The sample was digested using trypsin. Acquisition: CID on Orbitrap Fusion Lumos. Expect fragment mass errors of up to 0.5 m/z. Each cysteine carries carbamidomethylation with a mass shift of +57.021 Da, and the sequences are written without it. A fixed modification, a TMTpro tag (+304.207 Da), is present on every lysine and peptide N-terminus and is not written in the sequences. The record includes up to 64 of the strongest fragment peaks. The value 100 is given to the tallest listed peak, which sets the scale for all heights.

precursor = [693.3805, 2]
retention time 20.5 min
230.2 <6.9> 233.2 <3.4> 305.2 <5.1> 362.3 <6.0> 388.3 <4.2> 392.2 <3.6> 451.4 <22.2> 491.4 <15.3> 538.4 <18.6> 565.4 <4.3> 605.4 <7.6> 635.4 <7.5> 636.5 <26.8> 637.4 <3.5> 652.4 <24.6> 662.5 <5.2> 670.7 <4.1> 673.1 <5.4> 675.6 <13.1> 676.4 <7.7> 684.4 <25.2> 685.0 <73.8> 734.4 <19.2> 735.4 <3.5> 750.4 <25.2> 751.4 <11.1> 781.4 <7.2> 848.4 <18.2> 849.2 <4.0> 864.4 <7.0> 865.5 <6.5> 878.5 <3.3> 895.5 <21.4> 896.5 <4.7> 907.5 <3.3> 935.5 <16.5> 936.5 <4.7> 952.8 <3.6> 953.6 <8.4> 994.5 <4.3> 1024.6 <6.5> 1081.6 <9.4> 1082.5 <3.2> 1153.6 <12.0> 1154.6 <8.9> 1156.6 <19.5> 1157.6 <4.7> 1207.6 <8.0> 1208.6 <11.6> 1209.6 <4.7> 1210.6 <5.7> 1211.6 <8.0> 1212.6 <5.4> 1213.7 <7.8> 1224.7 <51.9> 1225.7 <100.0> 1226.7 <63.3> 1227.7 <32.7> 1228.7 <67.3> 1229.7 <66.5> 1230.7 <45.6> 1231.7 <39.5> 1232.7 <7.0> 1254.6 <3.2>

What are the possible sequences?
  GENENSK - secure, 99%

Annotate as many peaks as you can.
p-H2O^2 (684.4), y3 (652.4), y1 (451.4), y5 (895.5), b4 (734.4), y2 (538.4), b5 (848.4), b6 (935.5), b2 (491.4), b3 (605.4), y3-NH3 (635.4), y4 (781.4), y6 (1024.6), b1 (362.3), y5 M+1 (896.5), b6 M+1 (936.5), b5 M+1 (849.2), b4 M+1 (735.4), y5-NH3 (878.5), a6 (907.5)

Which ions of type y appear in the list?
y1, y2, y3, y4, y5 and y6.

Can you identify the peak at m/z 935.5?
m/z 935.5 is assigned as b6, that is, the first 6 residues (GENENS), charge 1+.